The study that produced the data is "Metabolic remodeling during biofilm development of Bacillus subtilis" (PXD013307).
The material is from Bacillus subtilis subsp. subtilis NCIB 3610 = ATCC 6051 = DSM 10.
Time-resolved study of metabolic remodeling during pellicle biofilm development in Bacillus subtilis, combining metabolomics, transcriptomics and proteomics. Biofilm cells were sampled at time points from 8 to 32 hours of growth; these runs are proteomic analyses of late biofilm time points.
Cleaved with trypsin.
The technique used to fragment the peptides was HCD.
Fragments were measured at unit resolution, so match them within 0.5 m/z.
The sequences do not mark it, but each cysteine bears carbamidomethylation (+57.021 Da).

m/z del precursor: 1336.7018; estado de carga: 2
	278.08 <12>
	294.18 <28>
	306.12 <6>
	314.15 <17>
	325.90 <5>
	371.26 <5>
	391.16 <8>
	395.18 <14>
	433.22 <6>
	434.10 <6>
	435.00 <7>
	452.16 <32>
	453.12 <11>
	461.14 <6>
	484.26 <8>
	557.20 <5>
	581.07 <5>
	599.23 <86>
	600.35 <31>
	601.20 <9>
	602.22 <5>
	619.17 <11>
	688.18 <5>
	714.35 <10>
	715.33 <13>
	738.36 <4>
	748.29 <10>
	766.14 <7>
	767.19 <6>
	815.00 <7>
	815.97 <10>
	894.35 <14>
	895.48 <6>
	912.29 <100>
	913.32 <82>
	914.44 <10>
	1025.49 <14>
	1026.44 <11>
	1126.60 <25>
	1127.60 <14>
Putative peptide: YNLTTLVEREVDITLPTDFGTFK, probability 0.99
PTMs: none
Elemental formula: C122H190N28O39
Precursor error: +5.4 ppm
Intensity explained: 62%
Backbone bonds with an ion: 10 of 22
Source protein: Riboflavin biosynthesis protein RibBA (ribBA, P17620)
Observed mass: 2671.389 Da
Stretches of unproven order: Y1-N2, T4-I13, P16-T17, F22-K23
Peaks accounted for: b2 = 278.08, y2 = 294.18, b3 = 391.16, y3 = 395.18, y4 = 452.16, y4 M+1 = 453.12, y5 = 599.23, y5 M+1 = 600.35, b6-H2O = 688.18, y6 = 714.35, y8-H2O = 894.35, y8 = 912.29, y9 = 1025.49, y9 M+1 = 1026.44, y10 = 1126.60, y10 M+1 = 1127.60